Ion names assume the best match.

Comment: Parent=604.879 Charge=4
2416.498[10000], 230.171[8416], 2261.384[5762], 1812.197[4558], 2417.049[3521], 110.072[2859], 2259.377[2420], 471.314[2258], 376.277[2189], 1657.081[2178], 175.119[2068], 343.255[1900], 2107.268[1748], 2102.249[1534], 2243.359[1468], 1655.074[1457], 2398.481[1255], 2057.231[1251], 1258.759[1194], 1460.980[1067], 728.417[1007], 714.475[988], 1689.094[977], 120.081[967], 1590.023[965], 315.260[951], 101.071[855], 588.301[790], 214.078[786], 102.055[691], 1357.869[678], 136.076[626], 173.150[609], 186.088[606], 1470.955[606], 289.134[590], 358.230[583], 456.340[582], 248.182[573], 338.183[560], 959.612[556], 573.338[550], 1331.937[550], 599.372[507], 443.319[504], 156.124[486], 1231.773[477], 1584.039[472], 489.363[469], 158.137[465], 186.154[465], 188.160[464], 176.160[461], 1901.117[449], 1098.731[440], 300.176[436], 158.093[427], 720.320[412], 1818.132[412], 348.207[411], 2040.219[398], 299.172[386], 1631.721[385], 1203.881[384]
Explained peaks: 2416.498 (parent), 230.171 (cleaved tag), 471.314 (b(2)), 376.277 (y(1)), 343.255 (b(1)), 2057.231 (y(11)-NH3), 1460.980 (y(6)), 728.417 (b(4)), 1689.094 (y(8)), 1590.023 (y(7)), 315.260 (a(1)), 101.071 (imm. Q), 102.055 (imm. E), 1331.937 (y(5)), 599.372 (b(3)), 443.319 (a(2)), 1818.132 (y(9)), 1203.881 (y(4))
Matches: {"[TMT6plex]-LQQEVEEQLK[TMT6plex]K[TMT6plex]K[TMT6plex]": "99%"}
Elemental formula: C97[13C]16H194N22[15N]4O30
Monoisotopic mass: 2415.4872 Da
From protein: HAUS augmin-like complex subunit 4 (HAUS4, Q9H6D7)
Location: 164-175
Organism: Homo sapiens
Precursor neutral mass: 2415.487 Da
Residues whose order the peaks leave open: L9-K11

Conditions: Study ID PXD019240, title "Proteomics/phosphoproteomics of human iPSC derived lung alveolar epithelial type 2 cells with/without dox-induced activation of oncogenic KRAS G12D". The biological source of the sample is Homo sapiens. Experimental condition: strain: iPSC line with NKX2-1 GFP and SFTPC tdTomato reporters; material: iPSC-derived alveolar epithelial type 2 cells; genotype: doxycycline-inducible KRAS G12D in AAVS1; extract: whole proteome; tmt mix: doxycycline vs vehicle. Cleavage enzyme: trypsin. Acquired on Q Exactive HF-X. These are deconvoluted peaks, so an ion of higher charge, the precursor included, can appear at its 1+ m/z.